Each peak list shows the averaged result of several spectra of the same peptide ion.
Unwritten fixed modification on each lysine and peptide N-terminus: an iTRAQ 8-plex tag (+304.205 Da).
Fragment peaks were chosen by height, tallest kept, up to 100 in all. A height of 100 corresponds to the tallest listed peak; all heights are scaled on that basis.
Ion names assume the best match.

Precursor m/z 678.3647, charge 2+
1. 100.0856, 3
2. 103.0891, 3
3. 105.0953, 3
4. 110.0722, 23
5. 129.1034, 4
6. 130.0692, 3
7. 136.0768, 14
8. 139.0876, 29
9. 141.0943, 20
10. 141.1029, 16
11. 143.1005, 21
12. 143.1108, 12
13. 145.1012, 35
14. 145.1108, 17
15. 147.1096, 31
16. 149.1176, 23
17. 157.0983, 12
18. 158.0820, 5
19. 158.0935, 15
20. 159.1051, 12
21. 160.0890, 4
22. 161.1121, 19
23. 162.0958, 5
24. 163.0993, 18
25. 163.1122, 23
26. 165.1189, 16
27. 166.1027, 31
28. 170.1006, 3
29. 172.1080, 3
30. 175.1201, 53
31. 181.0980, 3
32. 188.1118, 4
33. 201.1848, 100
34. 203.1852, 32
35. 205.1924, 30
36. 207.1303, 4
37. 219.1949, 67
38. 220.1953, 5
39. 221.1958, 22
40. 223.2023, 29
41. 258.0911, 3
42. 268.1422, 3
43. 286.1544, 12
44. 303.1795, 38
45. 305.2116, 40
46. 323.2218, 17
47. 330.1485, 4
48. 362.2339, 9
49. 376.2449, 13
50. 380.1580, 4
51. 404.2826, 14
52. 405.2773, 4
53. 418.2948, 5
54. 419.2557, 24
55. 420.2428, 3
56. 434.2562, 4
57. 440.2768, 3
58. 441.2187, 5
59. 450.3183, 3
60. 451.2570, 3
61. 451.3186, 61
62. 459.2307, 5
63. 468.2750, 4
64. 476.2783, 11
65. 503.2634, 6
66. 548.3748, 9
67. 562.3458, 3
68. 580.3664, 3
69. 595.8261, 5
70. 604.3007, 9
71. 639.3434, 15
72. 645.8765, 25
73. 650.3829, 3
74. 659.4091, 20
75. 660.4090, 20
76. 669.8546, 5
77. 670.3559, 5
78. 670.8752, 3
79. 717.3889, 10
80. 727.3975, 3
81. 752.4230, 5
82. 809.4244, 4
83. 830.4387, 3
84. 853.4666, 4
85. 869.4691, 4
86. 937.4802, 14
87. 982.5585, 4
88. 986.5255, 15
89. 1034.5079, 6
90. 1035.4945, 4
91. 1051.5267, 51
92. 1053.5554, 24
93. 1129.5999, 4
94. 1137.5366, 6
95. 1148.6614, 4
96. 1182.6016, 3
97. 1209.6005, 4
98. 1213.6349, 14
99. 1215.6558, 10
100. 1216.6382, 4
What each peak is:
175.1201  y1 +R
303.1795  y2 +Q
503.2634  y4 +AE
604.3007  y5 +T
717.3889  y6 +L
937.4802  y8 +GY
419.2557  b1 +N
476.2783  b2 +G
639.3434  b3 +Y
752.4230  b4 +L
853.4666  b5 +T
1053.5554  b7 +AE
158.0935  y1-NH3
286.1544  y2-NH3
669.8546  precursor-NH3^2+
136.0768  Y immonium
305.2116  tag ion
670.3559  precursor-NH3^2+ iso1
Putative IDs: {"NGYLTAEQR": "99%"}
Formula: C51[13C]7H94N17[15N]O19
Calculated mass: 1354.7148 Da
From protein: Pantothenate synthetase (panC, P31663)
Order not shown by the fragments: A6-E7

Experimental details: Species of origin: Escherichia coli. Fragmentation type: HCD.